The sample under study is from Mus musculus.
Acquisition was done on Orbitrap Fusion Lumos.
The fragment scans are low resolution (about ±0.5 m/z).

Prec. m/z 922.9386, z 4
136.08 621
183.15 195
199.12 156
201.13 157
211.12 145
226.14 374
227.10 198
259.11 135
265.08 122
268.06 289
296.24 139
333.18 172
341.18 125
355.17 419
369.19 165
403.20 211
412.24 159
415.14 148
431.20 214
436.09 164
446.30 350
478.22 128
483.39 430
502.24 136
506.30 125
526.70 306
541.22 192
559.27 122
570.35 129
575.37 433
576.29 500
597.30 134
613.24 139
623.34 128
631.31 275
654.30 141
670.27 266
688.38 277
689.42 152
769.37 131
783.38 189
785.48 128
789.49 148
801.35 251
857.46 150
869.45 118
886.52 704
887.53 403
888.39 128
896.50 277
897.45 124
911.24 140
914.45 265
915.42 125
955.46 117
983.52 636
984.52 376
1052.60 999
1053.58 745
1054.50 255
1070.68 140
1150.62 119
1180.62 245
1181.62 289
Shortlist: no reliable match